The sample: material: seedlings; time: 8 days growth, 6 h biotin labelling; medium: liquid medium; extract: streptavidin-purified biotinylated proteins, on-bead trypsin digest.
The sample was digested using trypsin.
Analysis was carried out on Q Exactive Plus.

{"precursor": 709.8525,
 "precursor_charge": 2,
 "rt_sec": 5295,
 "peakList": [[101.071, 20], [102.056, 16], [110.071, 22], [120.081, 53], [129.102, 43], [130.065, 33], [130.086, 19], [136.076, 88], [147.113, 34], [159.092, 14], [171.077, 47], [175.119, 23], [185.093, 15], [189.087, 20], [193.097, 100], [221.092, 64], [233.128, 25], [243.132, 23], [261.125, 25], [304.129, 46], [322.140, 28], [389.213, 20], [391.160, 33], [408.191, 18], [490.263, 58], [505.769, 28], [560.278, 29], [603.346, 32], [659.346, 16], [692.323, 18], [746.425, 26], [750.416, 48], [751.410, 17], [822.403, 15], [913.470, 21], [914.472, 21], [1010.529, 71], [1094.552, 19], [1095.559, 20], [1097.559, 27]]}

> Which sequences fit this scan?
GYTSPYFITNQK [99%]

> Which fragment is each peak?
101.071 (imm(Q)) | 120.081 (imm(F)) | 129.102 (y1-H2O) | 130.086 (y1-NH3) | 136.076 (imm(Y)) | 147.113 (y1) | 171.077 (internal TS-H2O) | 185.093 (internal SP) | 189.087 (internal TS) | 193.097 (a2) | 221.092 (b2) | 233.128 (internal PY-CO) | 261.125 (internal PY) | 304.129 (b3-H2O) | 322.140 (b3) | 389.213 (y3) | 391.160 (b4-H2O) | 408.191 (internal PYF) | 490.263 (y4) | 505.769 (y8++) | 603.346 (y5) | 750.416 (y6) | 913.470 (y7) | 914.472 (y7 M+1) | 1010.529 (y8) | 1097.559 (y9)

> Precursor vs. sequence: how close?
theoretical_mz=709.8512; error=+1.9 ppm.

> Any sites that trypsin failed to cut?
Missed cleavages: none.